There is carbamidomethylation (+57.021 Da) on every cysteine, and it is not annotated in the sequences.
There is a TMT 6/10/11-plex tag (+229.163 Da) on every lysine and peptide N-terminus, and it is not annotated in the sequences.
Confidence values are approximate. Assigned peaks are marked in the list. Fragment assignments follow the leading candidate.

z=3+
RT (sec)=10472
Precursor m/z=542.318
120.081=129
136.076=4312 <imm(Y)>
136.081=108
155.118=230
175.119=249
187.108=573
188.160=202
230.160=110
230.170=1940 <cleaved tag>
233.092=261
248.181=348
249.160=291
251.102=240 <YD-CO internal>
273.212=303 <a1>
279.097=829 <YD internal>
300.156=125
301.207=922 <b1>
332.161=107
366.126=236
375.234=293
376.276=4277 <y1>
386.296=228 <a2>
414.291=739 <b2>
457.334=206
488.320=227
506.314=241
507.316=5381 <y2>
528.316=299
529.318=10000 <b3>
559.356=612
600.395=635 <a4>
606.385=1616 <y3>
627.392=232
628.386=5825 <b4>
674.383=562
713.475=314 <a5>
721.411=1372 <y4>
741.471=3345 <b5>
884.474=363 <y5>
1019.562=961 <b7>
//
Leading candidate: ALDVLYDVMK, probability 0.99
Mods: only the fixed ones; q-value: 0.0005; Source protein: Eukaryotic translation initiation factor 3 subunit A (EIF3A, Q14152); Residues: 27-36; Protein's organism: Homo sapiens; Cleavage: one end was not made by the enzyme

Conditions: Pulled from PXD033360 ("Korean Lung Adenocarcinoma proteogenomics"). The sample was obtained from Homo sapiens. The enzyme used for digestion was trypsin. The instrument in this experiment was Q Exactive; ions were fragmented by HCD.